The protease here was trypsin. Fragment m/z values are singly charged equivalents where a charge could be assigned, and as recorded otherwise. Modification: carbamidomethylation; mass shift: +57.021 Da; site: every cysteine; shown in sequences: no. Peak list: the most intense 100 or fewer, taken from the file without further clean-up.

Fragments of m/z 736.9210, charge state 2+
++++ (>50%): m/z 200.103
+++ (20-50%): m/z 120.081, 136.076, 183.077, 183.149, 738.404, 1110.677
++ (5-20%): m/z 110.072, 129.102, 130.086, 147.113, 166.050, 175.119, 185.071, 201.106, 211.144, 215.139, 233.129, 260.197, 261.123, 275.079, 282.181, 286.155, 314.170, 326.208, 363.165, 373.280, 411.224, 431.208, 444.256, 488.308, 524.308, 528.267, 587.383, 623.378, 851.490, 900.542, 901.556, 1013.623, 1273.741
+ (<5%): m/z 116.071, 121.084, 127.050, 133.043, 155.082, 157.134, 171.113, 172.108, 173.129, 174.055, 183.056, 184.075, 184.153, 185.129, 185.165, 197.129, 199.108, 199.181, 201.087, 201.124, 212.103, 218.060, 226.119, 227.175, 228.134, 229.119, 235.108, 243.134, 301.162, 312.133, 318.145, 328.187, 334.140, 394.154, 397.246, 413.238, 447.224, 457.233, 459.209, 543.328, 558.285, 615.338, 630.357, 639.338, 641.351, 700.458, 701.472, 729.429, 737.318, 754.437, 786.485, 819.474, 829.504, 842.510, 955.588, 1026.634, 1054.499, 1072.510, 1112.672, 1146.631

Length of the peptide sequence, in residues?
It contains 13 residues.

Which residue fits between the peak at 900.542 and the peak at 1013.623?
The gap equals 113.081 and corresponds to leucine or isoleucine (L/I), which has a residue mass of 113.084.

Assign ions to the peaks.
129.102	y1-H2O
130.086	y1-NH3
136.076	imm. Y
147.113	y1
157.134	internal IA-CO
172.108	a2
183.077	b2-NH3
183.149	internal PI-CO
184.153	internal PI-CO isotope
185.129	internal IA
199.181	internal IL-CO
200.103	b2
201.087	internal AE
201.106	b2 isotope
201.124	internal DI-CO
211.144	internal PI
215.139	internal EL-CO
227.175	internal IL
229.119	internal DI
233.129	internal YP-CO
243.134	internal EL
260.197	y2
261.123	internal YP
282.181	internal PIA
314.170	internal IAE
328.187	internal LVD
363.165	b3
373.280	y3
411.224	internal PIAE
413.238	internal AELV
488.308	y4
524.308	internal PIAEL
587.383	y5
623.378	internal PIAELV
700.458	y6
829.504	y7
900.542	y8
1013.623	y9
1110.677	y10
1273.741	y11

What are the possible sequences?
AQYPIAELVDILK
Confidence in the match: 99%